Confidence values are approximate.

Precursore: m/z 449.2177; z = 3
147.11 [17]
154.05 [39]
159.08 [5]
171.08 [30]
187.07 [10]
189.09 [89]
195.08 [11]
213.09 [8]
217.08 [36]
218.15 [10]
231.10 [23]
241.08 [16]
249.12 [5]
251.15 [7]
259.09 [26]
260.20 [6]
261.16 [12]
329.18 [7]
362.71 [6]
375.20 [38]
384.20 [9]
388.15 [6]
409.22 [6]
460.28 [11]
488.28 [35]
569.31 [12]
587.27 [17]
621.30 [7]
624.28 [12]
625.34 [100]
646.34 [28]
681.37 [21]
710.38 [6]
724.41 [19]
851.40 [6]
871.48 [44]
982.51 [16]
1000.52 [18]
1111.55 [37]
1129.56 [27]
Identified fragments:
147.11	y1
189.09	a2
217.08	b2
231.10	int EE-CO
241.08	int EE-H2O
251.15	int HI
259.09	int EE
261.16	y2
362.71	y6(2+)
375.20	y3
384.20	int FVH
488.28	y4
625.34	y5
724.41	y6
871.48	y7
982.51	y8-H2O
1000.52	y8
1111.55	y9-H2O
1129.56	y9
What it could be:
- SEEEFVHINNK	secure, 99%
PTMs: none
Molecular formula: C58H88N16O21
Monoisotopic mass: 1344.6310 Da
Error: +0.2 ppm
Explained intensity: 68%
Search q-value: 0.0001
Measured neutral mass: 1344.631 Da
Order not fixed by the main ion series: S1-E2

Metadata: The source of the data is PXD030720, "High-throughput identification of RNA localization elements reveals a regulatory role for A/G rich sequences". Organism: Mus musculus. The study identifies RNA sequence elements in mouse 3′ UTRs that direct transcripts to neurites, using a massively parallel reporter assay in neuronal cell lines. Proteins binding the identified localization elements were found by pull-down with desthiobiotinylated RNA probes from lysates of differentiated CAD or N2a cells, followed by LC-MS/MS. Sample details: material: RNA pull-down eluate from differentiated neuronal cell lysate; extract: desthiobiotinylated RNA affinity purification. The proteins were cleaved with trypsin. The instrument in this experiment was Q Exactive HF. Charge deconvolution was applied to those fragments whose charge was readable.